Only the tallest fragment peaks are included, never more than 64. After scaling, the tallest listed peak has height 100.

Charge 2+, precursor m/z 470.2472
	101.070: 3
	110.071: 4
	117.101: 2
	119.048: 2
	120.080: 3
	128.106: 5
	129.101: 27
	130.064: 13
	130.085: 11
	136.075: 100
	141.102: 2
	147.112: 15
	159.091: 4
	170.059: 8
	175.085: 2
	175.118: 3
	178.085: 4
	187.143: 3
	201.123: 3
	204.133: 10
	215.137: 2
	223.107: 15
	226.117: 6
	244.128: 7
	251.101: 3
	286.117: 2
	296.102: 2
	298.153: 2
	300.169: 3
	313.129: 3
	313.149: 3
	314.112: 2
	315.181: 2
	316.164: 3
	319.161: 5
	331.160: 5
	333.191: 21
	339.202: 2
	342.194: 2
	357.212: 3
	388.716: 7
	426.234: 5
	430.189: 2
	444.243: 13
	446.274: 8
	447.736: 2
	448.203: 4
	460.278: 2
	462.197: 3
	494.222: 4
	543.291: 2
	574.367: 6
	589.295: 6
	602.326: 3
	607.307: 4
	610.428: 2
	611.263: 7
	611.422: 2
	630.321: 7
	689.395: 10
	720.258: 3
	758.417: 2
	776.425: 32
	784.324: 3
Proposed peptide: YSDKIWK [high, 99%]
PTMs: none
Monoisotopic mass: 938.4862 Da
Share of listed intensity explained: 69%
Bond coverage: 6 of 6
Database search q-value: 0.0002
Protein match: Chromosome segregation protein (Fjoh_2587, A5FGQ3)
Order taken from the database: none
Identified fragments:
	101.070: 3 (unassigned)
	110.071: 4 (unassigned)
	117.101: 2 (unassigned)
	119.048: 2 (unassigned)
	120.080: 3 (unassigned)
	128.106: 5 (unassigned)
	129.101: 27 (y1-H2O+)
	130.064: 13 (unassigned)
	130.085: 11 (y1-NH3+)
	136.075: 100 (imm. Y)
	141.102: 2 (unassigned)
	147.112: 15 (y1+)
	159.091: 4 (imm. W)
	170.059: 8 (unassigned)
	175.085: 2 (unassigned)
	175.118: 3 (unassigned)
	178.085: 4 (unassigned)
	187.143: 3 (unassigned)
	201.123: 3 (unassigned)
	204.133: 10 (unassigned)
	215.137: 2 (unassigned)
	223.107: 15 (a2+)
	226.117: 6 (unassigned)
	244.128: 7 (internal DK)
	251.101: 3 (b2+)
	286.117: 2 (unassigned)
	296.102: 2 (unassigned)
	298.153: 2 (unassigned)
	300.169: 3 (internal IW)
	313.129: 3 (unassigned)
	313.149: 3 (internal SDK-H2O)
	314.112: 2 (unassigned)
	315.181: 2 (y2-H2O+)
	316.164: 3 (y2-NH3+)
	319.161: 5 (unassigned)
	331.160: 5 (internal SDK)
	333.191: 21 (y2+)
	339.202: 2 (unassigned)
	342.194: 2 (unassigned)
	357.212: 3 (internal DKI)
	388.716: 7 (y6++)
	426.234: 5 (unassigned)
	430.189: 2 (unassigned)
	444.243: 13 (internal SDKI)
	446.274: 8 (y3+)
	447.736: 2 (unassigned)
	448.203: 4 (unassigned)
	460.278: 2 (unassigned)
	462.197: 3 (unassigned)
	494.222: 4 (b4+)
	543.291: 2 (internal DKIW)
	574.367: 6 (y4+)
	589.295: 6 (b5-H2O+)
	602.326: 3 (unassigned)
	607.307: 4 (b5+)
	610.428: 2 (unassigned)
	611.263: 7 (unassigned)
	611.422: 2 (unassigned)
	630.321: 7 (unassigned)
	689.395: 10 (y5+)
	720.258: 3 (unassigned)
	758.417: 2 (y6-H2O+)
	776.425: 32 (y6+)
	784.324: 3 (unassigned)

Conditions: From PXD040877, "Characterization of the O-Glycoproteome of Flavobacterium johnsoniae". Sample organism: Flavobacterium johnsoniae UW101. Conditions of this sample: strain: UW101; material: soluble fraction; extract: SDS-PAGE gel bands, trypsin digest. For digestion, trypsin was used. Instrument | Orbitrap Fusion Lumos.